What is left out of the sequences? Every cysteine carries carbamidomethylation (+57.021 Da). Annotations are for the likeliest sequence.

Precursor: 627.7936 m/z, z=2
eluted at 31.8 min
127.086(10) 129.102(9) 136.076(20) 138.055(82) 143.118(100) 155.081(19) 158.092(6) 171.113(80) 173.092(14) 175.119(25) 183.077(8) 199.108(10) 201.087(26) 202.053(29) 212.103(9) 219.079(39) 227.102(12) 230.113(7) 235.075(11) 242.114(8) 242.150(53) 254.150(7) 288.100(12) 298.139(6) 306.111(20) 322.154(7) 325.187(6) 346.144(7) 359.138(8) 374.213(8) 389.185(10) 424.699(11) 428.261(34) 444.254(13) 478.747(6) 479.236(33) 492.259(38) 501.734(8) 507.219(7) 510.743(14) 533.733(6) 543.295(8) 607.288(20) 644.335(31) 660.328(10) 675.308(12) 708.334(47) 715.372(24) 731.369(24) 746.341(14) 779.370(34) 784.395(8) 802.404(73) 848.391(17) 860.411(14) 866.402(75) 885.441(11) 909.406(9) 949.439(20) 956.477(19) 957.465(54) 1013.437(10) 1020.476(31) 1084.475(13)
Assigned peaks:
* 175.119 = y1
* 322.154 = y2
* 492.259 = y4
* 607.288 = y5
* 708.334 = y6
* 779.370 = y7
* 866.402 = y8
* 1013.437 = y9
* 507.219 = y9++
* 1084.475 = y10
* 171.113 = b2
* 242.150 = b3
* 389.185 = b4
* 158.092 = y1-NH3
* 428.261 = y4-CH4SO
* 644.335 = y6-CH4SO
* 715.372 = y7-CH4SO
* 802.404 = y8-CH4SO
* 848.391 = y8-H2O
* 424.699 = y8-H2O++
* 949.439 = y9-CH4SO
* 1020.476 = y10-CH4SO
* 533.733 = y10-H2O++
* 325.187 = b4-CH4SO
* 143.118 = a2
* 288.100 = int. AM[Oxidation]S-H2O
* 306.111 = int. AM[Oxidation]S
Top hit: AVAM[Oxidation]SATDGLM[Oxidation]R
Chance of being right: 0.99
Formula: C49H87N15O19S2
Theoretical neutral mass: 1253.5744 Da
Error: -1.4 ppm
Intensity explained: 57%
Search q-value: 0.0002
Source protein: ATP synthase subunit beta, chloroplastic (atpB, P32978)
Residues: 66-77
Neutral mass: 1253.573 Da
Stretches of unproven order: A1-V2, G9-L10
Likely co-fragmented peptide: QTLYAGEDQAR/2 at m/z 626.30, with b2 230.113, y3 374.213, y6 675.308, y7 746.341, y8 909.406

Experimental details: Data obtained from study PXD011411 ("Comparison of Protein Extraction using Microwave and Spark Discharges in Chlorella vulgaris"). Origin (species): Chlorella vulgaris. The sample: material: whole cells; treatment: spark discharge; extract: pellet; time: directly processed. Digestion enzyme: trypsin. Acquisition details: instrument Q Exactive, fragmentation HCD.